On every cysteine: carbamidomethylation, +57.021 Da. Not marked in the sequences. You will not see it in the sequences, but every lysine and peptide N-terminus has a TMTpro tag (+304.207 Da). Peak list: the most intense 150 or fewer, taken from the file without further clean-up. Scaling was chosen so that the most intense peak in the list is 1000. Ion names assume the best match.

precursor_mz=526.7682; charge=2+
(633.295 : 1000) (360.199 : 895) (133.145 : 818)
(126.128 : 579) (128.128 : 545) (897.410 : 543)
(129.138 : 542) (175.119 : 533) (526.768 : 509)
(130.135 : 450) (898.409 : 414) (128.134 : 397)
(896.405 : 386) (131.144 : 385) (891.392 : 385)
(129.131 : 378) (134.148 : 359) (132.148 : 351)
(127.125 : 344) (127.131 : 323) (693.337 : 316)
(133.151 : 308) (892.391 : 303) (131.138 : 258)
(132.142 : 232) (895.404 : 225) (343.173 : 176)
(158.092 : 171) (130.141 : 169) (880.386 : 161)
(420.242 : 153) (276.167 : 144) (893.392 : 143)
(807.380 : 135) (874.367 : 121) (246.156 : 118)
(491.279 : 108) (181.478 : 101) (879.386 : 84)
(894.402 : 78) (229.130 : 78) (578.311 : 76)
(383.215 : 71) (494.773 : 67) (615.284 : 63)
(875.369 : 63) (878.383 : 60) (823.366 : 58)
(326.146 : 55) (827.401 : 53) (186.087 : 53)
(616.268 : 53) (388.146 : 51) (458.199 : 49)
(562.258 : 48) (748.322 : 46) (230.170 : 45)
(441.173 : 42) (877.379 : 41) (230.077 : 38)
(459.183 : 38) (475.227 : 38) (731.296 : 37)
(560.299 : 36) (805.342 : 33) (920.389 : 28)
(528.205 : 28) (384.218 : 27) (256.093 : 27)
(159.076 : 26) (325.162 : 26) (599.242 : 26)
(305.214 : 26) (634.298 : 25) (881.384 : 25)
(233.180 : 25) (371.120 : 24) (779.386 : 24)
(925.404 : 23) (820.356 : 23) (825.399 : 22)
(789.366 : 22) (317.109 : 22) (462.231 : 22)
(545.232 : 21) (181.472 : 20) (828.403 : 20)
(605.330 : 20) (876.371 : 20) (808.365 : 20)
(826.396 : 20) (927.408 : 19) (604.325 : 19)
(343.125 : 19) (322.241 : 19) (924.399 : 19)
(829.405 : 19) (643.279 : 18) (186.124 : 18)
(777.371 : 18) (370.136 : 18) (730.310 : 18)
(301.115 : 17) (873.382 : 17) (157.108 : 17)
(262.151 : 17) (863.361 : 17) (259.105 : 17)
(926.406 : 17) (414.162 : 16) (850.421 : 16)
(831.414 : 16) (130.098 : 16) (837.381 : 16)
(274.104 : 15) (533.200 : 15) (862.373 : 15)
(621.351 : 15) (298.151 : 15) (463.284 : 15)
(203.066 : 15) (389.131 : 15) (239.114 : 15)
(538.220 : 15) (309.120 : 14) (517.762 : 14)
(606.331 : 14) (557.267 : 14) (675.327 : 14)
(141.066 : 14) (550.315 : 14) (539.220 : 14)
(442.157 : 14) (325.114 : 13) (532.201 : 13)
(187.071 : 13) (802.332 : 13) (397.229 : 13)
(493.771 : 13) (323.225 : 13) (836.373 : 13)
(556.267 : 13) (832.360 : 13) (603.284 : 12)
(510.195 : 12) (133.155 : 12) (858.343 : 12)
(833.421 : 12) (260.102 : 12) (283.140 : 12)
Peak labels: 175.119: y1; 246.156: y2; 360.199: y3; 475.227: y4; 562.258: y5; 633.295: y6; 420.242: b1; 491.279: b2; 578.311: b3; 693.337: b4; 807.380: b5; 157.108: y1-H2O; 158.092: y1-NH3; 229.130: y2-NH3; 343.173: y3-NH3; 458.199: y4-NH3; 545.232: y5-NH3; 615.284: y6-H2O; 616.268: y6-NH3; 560.299: b3-H2O; 675.327: b4-H2O; 789.366: b5-H2O; 463.284: a2; 550.315: a3; 779.386: a5; 517.762: precursor-H2O++; 526.768: precursor++; 141.066: int AS-H2O; 159.076: int AS; 186.087: int NA; 203.066: int SD; 230.077: int DN; 256.093: int ASD-H2O; 274.104: int ASD; 301.115: int DNA; 317.109: int SDN; 388.146: int ASDN; 305.214: cleaved tag; 126.128: reporter; 127.125: reporter; 127.131: reporter; 128.128: reporter; 128.134: reporter; 129.131: reporter; 129.138: reporter; 130.135: reporter; 130.141: reporter; 131.138: reporter; 131.144: reporter; 132.142: reporter; 132.148: reporter; 133.145: reporter; 133.151: reporter; 133.155: reporter; 134.148: reporter; 634.298: y6 13C
Best match: DASDNAR
Probability correct: 0.99
Modifications: only the fixed ones; Molecular formula: C35[13C]7H70N12[15N]2O17; Mass error: -0.0 ppm; Share of listed intensity explained: 70%; Bond coverage: 6 of 6; Observed mass: 1051.522 Da; Residues whose order the peaks leave open: none

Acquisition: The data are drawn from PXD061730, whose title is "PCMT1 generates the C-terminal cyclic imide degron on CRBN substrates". Species listed for the study: Homo sapiens and Mus musculus. Sample conditions: run type: fraction series; material: hippocampus; tmt channels: wild type and Crbn knockout mice (4 each); fraction: 14. Protein cleavage by trypsin. The peptide ions were fragmented by HCD; the mass spectrometer was Orbitrap Eclipse.